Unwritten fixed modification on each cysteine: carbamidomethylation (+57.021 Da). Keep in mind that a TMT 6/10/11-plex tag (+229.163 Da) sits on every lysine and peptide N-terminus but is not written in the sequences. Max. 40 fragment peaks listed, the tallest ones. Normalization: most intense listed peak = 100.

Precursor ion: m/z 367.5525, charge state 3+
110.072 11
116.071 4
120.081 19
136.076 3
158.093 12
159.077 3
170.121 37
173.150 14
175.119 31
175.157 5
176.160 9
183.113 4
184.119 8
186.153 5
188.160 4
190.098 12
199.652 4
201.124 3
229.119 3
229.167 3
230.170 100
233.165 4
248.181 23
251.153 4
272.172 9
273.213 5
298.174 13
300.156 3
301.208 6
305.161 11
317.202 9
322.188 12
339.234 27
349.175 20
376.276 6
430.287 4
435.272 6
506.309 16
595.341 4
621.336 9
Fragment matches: y1 +R 175.12, y2 +F 322.19, y3 +L 435.27, y4 +A 506.31, y5 +D 621.34, b1^2 +H 184.12, b3 +ID 595.34, b3^2 298.17, y1-17 158.09, y2-17 305.16, a1 339.23, internal-IDA 300.16, imm H 110.07, imm F 120.08, cleaved tag 230.17
Assignment: HIDALFR
Assignment confidence: very high
Next best: none in contention
Modified residues: only the fixed ones
Mass error: +1.4 ppm
Bond coverage: 6 of 6
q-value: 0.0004
Stretches of unproven order: none

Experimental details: Species of origin: Emiliania huxleyi. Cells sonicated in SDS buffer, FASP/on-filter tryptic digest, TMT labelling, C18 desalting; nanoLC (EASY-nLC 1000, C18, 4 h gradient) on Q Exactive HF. Proteins were cut into peptides with trypsin. Fragment spectra were generated by HCD and measured on Q Exactive HF.